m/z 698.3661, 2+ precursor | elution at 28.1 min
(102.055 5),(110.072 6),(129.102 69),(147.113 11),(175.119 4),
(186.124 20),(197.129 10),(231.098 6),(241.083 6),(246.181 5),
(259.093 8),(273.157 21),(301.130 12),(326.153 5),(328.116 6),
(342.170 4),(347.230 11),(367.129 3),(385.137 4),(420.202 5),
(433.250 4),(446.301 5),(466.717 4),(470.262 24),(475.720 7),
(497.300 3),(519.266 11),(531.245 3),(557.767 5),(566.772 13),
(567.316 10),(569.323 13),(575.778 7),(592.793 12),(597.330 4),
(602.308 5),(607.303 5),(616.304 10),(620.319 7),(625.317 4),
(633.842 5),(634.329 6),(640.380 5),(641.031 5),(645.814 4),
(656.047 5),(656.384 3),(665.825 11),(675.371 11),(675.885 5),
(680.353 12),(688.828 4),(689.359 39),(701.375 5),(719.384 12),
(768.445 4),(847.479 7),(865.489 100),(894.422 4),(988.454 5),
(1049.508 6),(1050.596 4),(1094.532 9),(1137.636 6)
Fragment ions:
ion	m/z
a(1)	102.055
H immonium	110.072
y(1)-H2O	129.102
y(1)	147.113
internal-GK	186.124
a(2)	231.098
b(2)-H2O	241.083
y(2)	246.181
b(2)	259.093
internal-SGK	273.157
b(3)-H2O	328.116
y(3)	347.230
b(4)-H2O	385.137
internal-PGAH[Carbamidomethyl]	420.202
y(8)²⁺	433.250
y(4)	446.301
b(9)-H2O²⁺	466.717
b(9)²⁺	475.720
y(9)²⁺	497.300
internal-PGAH[Carbamidomethyl]V	519.266
b(5)	531.245
b(11)-H2O²⁺	566.772
y(11)²⁺	569.323
b(11)²⁺	575.778
b(12)-H2O²⁺	616.304
internal-PGAH[Carbamidomethyl]VT	620.319
b(12)²⁺	625.317
y(12)²⁺	633.842
y(5)	640.380
precursor-H2O²⁺	689.359
y(7)	768.445
y(8)-H2O	847.479
y(8)	865.489
b(10)	1049.508
y(10)	1050.596
y(11)	1137.636
Putative IDs:
1) EESGKPGAH[Carbamidomethyl]VTVK (highly likely)
PTMs: carbamidomethylation on H9 | Elemental formula: C59H98N18O21 | Matched intensity: 69% | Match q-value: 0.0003 | Order not shown by the fragments: G7-A8

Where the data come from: organism=Homo sapiens. Sample conditions: material: cells; extract: anti-Flag immunoprecipitation. Peptides were produced with trypsin as the protease. Acquisition: HCD on Q Exactive HF.